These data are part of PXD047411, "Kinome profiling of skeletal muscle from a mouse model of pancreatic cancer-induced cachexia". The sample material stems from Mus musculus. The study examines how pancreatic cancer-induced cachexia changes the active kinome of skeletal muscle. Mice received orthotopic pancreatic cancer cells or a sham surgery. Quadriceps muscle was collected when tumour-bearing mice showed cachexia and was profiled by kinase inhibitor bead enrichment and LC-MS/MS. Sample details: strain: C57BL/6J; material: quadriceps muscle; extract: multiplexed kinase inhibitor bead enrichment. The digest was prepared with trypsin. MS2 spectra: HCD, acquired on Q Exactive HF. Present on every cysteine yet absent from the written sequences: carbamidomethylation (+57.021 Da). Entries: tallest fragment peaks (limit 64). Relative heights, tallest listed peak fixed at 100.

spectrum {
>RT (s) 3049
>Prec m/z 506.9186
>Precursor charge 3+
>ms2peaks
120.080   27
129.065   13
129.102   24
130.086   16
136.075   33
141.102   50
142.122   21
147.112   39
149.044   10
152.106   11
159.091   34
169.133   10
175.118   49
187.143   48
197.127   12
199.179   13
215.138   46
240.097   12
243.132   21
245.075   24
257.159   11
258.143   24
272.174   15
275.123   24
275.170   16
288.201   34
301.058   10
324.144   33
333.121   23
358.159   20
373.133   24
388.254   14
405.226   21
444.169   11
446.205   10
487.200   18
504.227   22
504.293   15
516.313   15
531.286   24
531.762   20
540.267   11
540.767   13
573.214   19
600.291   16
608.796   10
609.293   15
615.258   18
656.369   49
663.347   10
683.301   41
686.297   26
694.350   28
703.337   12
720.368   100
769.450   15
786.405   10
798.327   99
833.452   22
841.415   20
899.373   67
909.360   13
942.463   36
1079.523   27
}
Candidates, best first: {"IEDEQALGM[Oxidation]QLQK": 0.99}
Formula: C63H107N17O24S | Bonds covered: 12 of 12
Marked peaks:
  720.368 y6
  656.369 y6-CH4SO
  215.138 a2
  147.112 y1
  686.297 b6
  373.133 DEQ internal
  129.102 y1-H2O
  258.143 y2-NH3
  333.121 GM[Oxidation]Q internal
  833.452 y7
  243.132 b2
  358.159 b3
  615.258 b5
  487.200 b4
  130.086 y1-NH3
  275.170 y2
  516.313 y4
  769.450 y7-CH4SO
  388.254 y3
  703.337 y12^2
  444.169 DEQA internal
  257.159 y2-H2O
  446.205 LGM[Oxidation]Q internal
  663.347 y5